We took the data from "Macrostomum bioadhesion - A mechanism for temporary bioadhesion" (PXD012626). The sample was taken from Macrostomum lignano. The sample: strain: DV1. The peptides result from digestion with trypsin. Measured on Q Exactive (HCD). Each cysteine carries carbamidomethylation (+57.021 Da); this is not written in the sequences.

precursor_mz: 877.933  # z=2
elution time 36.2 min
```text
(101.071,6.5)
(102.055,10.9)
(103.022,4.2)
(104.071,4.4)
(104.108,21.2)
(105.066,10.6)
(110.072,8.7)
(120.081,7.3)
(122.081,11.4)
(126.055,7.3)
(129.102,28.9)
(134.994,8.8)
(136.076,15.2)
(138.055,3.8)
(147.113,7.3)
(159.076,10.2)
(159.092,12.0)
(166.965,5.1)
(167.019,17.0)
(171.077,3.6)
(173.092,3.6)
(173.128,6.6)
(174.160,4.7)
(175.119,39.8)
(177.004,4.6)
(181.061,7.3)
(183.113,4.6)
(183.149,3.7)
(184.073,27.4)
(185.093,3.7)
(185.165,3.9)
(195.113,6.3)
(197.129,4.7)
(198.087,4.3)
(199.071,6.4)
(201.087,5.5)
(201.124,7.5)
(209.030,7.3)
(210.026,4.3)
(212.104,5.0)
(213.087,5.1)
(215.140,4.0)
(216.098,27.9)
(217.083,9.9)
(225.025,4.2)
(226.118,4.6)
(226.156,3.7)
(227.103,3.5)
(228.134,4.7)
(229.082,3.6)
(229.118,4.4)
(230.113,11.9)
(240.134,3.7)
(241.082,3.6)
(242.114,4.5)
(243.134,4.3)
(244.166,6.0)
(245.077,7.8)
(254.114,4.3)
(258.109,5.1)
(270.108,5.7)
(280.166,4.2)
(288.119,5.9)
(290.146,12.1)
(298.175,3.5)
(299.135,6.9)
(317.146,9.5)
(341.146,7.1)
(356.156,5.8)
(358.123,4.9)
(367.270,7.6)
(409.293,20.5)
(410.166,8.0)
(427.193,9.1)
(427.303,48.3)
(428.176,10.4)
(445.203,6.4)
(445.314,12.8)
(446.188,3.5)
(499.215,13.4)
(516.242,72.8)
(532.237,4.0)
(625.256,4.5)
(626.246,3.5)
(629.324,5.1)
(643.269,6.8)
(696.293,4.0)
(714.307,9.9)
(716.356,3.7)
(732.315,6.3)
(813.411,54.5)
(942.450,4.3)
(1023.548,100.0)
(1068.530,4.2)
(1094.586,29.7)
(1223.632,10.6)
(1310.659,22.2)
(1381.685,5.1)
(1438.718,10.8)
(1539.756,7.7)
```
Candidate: SQTGASEAPLPSIPEDR - very high, 99%
Modifications: none
Theoretical neutral mass: 1753.8483 Da
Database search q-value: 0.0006
Order not shown by the fragments: S1-Q2, P9-L10, P14-E15
Assigned peaks: 101.071 (Q immonium), 102.055 (E immonium), 159.076 (int(TG)), 173.092 (int(EA-CO)), 173.128 (int(SI-CO)), 175.119 (y1), 183.113 (int(SI-H2O)), 185.093 (int(PS)), 198.087 (b2-H2O), 199.071 (b2-NH3), 201.087 (int(EA)), 201.124 (int(SI)), 212.104 (int(QT-H2O)), 216.098 (b2), 217.083 (int(SE)), 227.103 (int(PE)), 230.113 (int(QT)), 245.077 (int(ED)), 270.108 (int(ASE-H2O)), 280.166 (int(LPS-H2O)), 288.119 (int(ASE)), 290.146 (y2), 298.175 (int(LPS)), 299.135 (b3-H2O), 317.146 (b3), 356.156 (b4-H2O), 427.193 (b5-H2O), 428.176 (b5-NH3), 445.203 (b5), 499.215 (y4-NH3), 516.242 (y4), 532.237 (b6), 629.324 (y5), 643.269 (b7-H2O), 714.307 (b8-H2O), 716.356 (y6), 732.315 (b8), 813.411 (y7), 942.450 (b10), 1023.548 (y9), 1094.586 (y10), 1223.632 (y11), 1310.659 (y12), 1381.685 (y13), 1438.718 (y14), 1539.756 (y15)